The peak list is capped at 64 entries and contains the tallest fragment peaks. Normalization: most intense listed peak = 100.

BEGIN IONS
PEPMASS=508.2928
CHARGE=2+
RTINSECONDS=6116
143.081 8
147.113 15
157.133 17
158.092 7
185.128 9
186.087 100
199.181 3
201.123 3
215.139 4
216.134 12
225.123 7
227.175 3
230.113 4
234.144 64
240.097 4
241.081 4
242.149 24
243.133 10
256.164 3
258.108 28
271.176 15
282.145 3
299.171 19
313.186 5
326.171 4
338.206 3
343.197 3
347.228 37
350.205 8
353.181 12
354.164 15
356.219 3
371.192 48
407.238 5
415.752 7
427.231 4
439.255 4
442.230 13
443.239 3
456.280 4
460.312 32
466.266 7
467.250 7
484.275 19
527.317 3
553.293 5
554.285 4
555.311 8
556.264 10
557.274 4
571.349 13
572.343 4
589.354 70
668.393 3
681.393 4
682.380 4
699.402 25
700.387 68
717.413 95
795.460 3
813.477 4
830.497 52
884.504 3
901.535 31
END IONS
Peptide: (carb)-AALQELLSK
Estimated confidence: probable
Elemental formula: C44H78N12O15
Theoretical neutral mass: 1014.5710 Da
Precursor error: +0.1 ppm
Bond coverage: 8 of 8
Precursor neutral mass: 1014.571 Da
Annotation: b2 186.087, y6 717.413, y5 589.354, y6-17 700.387, y2 234.144, y7 830.497, LQE internal 371.192, y3 347.228, y4 460.312, y8 901.535, QE internal 258.108, y6-18 699.402, LQ internal 242.149, b3 299.171, LQEL internal 484.275, AL-28 internal 157.133, y1 147.113, a3 271.176, y5-18 571.349, ALQE internal 442.230, LQE-18 internal 353.181, y2-18 216.134, EL internal 243.133, AL internal 185.128, y6-18^2 350.205, EL-18 internal 225.123, y7^2 415.752, a2 158.092, y7-17^2 407.238, ALQ internal 313.186, QE-18 internal 240.097, EL-28 internal 215.139, QE-28 internal 230.113, y7-17 813.477, b4 427.231, LL internal 227.175, LS internal 201.123, ELL internal 356.219, ELL-18 internal 338.206, y8-17 884.504, LL-28 internal 199.181

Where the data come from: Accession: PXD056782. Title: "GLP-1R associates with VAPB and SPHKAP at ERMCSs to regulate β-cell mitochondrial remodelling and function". organism=Rattus norvegicus. Conditions of this sample: material: beta cell line (insulinoma cells); extract: anti-FLAG co-immunoprecipitate, on-bead tryptic digest. The digestion used trypsin. Instrument: Q Exactive, HCD.